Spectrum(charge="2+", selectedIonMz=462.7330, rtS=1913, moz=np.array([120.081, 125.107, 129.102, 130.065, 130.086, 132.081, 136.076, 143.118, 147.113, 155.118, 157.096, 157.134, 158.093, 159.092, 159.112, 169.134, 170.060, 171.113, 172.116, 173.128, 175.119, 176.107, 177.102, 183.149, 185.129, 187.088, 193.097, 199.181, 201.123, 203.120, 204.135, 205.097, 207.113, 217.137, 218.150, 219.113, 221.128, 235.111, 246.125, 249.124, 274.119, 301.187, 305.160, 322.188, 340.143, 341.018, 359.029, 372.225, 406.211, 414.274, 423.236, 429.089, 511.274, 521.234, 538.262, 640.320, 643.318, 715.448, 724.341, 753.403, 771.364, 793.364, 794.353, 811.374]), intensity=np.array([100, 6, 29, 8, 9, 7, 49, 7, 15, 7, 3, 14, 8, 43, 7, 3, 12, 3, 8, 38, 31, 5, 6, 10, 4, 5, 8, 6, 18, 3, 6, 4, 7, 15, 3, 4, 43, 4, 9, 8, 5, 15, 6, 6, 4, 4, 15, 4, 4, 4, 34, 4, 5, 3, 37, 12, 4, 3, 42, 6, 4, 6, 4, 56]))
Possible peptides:
1. LSWDTFR, weak
2. ISWDTFR, weak
Mass alone cannot separate the I and L versions.
Neutral mass: 923.451 Da
Annotation (first sequence): 175.119 y1, 322.188 y2, 423.236 y3, 538.262 y4, 724.341 y5, 811.374 y6, 201.123 b2, 158.093 y1-17, 305.160 y2-17, 406.211 y3-17, 521.234 y4-17, 793.364 y6-18, 794.353 y6-17, 173.128 a2, 221.128 internal TF-28, 246.125 internal SW-28, 249.124 internal TF, 274.119 internal SW, 120.081 imm(F), 159.092 imm(W)

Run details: The protease used was trypsin. Measured on Q Exactive HF (HCD).